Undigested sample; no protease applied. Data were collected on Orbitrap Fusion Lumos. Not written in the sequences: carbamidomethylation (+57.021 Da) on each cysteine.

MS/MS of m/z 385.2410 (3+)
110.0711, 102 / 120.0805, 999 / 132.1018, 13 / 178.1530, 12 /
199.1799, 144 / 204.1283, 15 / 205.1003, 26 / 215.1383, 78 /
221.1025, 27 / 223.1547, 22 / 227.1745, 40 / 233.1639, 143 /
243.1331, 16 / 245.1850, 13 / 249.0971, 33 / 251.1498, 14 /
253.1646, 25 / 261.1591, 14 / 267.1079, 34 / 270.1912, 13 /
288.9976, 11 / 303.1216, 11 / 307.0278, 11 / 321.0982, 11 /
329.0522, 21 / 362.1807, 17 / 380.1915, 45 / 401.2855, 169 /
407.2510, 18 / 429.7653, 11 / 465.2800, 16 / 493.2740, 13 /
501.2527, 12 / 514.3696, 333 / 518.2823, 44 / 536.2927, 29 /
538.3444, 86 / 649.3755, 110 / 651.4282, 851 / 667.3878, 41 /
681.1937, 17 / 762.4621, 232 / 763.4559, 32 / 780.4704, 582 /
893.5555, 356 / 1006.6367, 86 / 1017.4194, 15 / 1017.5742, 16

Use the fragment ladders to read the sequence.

Since the precursor at m/z 385.2410 has charge 3+, its neutral mass is 1152.701 Da.

y fragments, read from the C-terminus, starting with one water and one proton (19.018):
y1 132.1018: +113.0840 = L/I
y2 245.1850: +113.0832 = L/I
y3 401.2855: +156.1005 = R
y4 514.3696: +113.0841 = L/I
y5 651.4282: +137.0586 = H
y6 780.4704: +129.0422 = E
y7 893.5555: +113.0851 = L/I
y8 1006.6367: +113.0812 = L/I
MH+ minus the last y ion: 147.07 = F

FLLEHIRIL, calculated mass 1152.702 Da, is the peptide that was matched. Telling L from I takes more than these masses.

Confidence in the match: 99%
Ion assignments:
ion	m/z
imm H	110.0711
imm F	120.0805
y1	132.1018
internal LE-28	215.1383
internal HI-28	223.1547
y2-18	227.1745
a2	233.1639
internal LE	243.1331
y2	245.1850
internal EH-18	249.0971
internal HI	251.1498
b2	261.1591
internal EH	267.1079
internal IR	270.1912
internal LEH-18	362.1807
internal LEH	380.1915
y3	401.2855
internal HIR	407.2510
internal LLEH	493.2740
y4	514.3696
internal EHIR	536.2927
y5	651.4282
y6-18	762.4621
y6	780.4704
y7	893.5555
y8	1006.6367